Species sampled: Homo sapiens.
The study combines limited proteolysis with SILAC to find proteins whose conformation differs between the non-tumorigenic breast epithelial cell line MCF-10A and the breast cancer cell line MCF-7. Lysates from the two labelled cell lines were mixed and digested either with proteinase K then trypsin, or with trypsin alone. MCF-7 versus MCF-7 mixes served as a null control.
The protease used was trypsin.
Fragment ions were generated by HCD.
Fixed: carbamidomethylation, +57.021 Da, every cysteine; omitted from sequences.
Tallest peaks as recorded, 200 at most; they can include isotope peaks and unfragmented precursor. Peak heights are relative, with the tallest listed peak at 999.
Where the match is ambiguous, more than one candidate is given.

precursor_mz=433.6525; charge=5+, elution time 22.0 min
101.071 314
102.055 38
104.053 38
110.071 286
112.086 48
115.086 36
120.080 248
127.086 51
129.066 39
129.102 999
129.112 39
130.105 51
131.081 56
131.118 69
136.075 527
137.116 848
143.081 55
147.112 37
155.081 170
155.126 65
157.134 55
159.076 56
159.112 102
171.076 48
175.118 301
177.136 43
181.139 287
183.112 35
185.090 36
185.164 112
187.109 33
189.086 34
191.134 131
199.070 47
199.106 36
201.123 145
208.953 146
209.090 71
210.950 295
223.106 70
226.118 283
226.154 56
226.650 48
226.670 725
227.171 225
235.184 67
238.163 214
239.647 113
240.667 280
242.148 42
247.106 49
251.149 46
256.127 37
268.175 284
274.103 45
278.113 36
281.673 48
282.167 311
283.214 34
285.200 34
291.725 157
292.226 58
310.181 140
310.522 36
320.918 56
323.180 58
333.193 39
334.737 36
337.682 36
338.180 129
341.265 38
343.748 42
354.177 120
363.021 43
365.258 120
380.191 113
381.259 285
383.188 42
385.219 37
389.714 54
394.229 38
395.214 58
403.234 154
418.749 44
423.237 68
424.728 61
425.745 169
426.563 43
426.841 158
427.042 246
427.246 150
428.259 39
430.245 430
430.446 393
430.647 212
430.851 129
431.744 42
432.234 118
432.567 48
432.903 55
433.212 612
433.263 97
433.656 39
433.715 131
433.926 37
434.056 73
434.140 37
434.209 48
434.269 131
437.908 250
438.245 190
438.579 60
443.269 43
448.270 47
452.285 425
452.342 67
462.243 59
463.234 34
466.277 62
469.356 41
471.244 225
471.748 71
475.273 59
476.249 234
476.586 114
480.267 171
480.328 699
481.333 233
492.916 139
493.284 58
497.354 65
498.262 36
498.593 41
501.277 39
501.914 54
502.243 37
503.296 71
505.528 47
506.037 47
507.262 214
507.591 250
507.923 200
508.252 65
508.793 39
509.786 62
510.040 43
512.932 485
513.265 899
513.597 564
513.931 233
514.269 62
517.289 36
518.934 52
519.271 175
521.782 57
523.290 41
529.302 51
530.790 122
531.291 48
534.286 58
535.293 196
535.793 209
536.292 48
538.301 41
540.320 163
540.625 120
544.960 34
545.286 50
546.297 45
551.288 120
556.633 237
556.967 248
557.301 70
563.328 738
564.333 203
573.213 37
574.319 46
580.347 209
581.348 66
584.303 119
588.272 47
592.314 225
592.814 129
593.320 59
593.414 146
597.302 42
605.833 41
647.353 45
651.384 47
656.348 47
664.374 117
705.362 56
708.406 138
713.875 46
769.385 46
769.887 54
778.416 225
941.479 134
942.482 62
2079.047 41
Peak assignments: imm(Q) at 101.071 | imm(R-NH3) at 112.086 | imm(R) at 129.112 | imm(Y) at 136.075 | y1 at 175.118 | b3-NH3^2 at 191.134 | b4-NH3^2 at 240.667 | b2-NH3 at 268.175 | y4^2 at 282.167 | b2 at 285.200 | y2 at 338.180 | b3-NH3 at 381.259 | y6^2 at 389.714 | y9^3 at 395.214 | b7-NH3^2 at 418.749 | prec-NH3^5 at 430.245 | prec-NH3^5 isotope at 430.446 | prec-NH3^5 2nd isotope at 430.647 | prec-NH3^5 3rd isotope at 430.851 | y10^3 at 437.908 | y10^3 isotope at 438.245 | y10^3 2nd isotope at 438.579 | y7-H2O^2 at 462.243 | y3 at 466.277 | a4 at 469.356 | y7^2 at 471.244 | y7^2 isotope at 471.748 | y11^3 at 476.249 | y11^3 isotope at 476.586 | b4-NH3 at 480.328 | b4-NH3 isotope at 481.333 | b4 at 497.354 | y12^3 at 518.934 | y8^2 at 535.293 | y8^2 isotope at 535.793 | y8^2 2nd isotope at 536.292 | y4-NH3 at 546.297 | y13^3 at 556.633 | y13^3 isotope at 556.967 | y13^3 2nd isotope at 557.301 | y4 at 563.328 | y4 isotope at 564.333 | y9^2 at 592.314 | y9^2 isotope at 592.814 | y9^2 2nd isotope at 593.320 | b5-NH3 at 593.414 | y5-NH3 at 647.353 | y5 at 664.374 | y11-NH3^2 at 705.362 | y11^2 at 713.875 | y12-NH3^2 at 769.385 | y12-NH3^2 isotope at 769.887 | y6 at 778.416 | y7 at 941.479 | y7 isotope at 942.482
Candidate: KRLVIQDKNKYNTPKYR
Confidence in the match: 99%
Modified residues: none
Chemical formula: C97H162N30O26
Monoisotopic mass: 2163.2277 Da
Precursor error: -0.7 ppm
Matched intensity: 36%
Bonds covered: 14 of 16
Species: Homo sapiens
Observed mass: 2163.226 Da
Order not shown by the fragments: K1-R2, L3-V4